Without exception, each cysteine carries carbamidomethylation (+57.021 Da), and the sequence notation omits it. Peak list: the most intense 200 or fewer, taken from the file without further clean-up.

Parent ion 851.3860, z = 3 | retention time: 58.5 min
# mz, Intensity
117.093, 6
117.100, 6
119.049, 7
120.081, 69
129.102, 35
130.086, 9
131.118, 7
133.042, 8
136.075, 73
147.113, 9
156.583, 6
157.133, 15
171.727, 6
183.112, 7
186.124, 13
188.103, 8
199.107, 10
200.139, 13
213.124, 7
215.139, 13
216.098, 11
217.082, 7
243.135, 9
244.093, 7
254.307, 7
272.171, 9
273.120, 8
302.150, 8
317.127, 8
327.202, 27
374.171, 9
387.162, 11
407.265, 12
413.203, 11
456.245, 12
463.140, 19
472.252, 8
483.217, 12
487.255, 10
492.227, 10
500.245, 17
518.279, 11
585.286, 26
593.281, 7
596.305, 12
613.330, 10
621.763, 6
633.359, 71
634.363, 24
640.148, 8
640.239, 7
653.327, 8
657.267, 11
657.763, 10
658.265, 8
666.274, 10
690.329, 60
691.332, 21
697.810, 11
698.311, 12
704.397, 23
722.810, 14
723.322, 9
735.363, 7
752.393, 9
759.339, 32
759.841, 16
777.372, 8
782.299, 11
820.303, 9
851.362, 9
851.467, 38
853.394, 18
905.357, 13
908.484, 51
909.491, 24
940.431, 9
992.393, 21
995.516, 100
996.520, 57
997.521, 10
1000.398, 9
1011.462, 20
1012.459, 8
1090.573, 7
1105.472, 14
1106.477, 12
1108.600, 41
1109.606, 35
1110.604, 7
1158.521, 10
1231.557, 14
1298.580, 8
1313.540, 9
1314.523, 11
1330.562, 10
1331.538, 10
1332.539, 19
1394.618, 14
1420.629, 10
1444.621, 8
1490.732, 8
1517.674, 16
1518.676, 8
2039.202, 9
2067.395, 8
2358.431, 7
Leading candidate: NTGNLLGVCGMNYFASYPTKEES
Estimated confidence: confident
Modified residues: only the fixed ones
Intensity explained: 32%
Bonds covered: 13 of 22
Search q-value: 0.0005
Precursor neutral mass: 2551.136 Da
Peptide ends: one end was not made by the enzyme
Order not fixed by the main ion series: N1-T2, G7-N12, K20-S23
Matched peaks: 136.075 Imm-Y, 120.081 Imm-F, 690.329 y(6), 327.202 internal-PTK, 585.286 internal-PTKEE, 691.332 y(6) isotope, 1011.462 y(9), 463.140 internal-CGMN, 853.394 y(7), 500.245 b(5), 1231.557 b(12), 1394.618 b(13), 596.305 b(6)-NH3, 456.245 internal-PTKE, 483.217 b(5)-NH3, 216.098 b(2), 387.162 b(4), 492.227 y(4), 613.330 b(6), 1158.521 y(10), 940.431 y(8), 752.393 b(8)-NH3, 133.042 Imm-C(cam), 188.103 a(2), 1012.459 y(9) isotope, 273.120 b(3), 653.327 b(7)-NH3, 317.127 internal-GVC, 472.252 a(5), 593.281 y(5), 217.082 y(2)-H2O

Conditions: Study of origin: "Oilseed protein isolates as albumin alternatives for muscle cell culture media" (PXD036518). Recorded for this sample: organism: Glycine max; material: soybean protein isolate; extract: alkaline extraction, acid precipitation, soluble at pH 7.2, ultrafiltration 3 kDa. The proteins had been digested by trypsin. These are HCD spectra acquired on Orbitrap Exploris 480.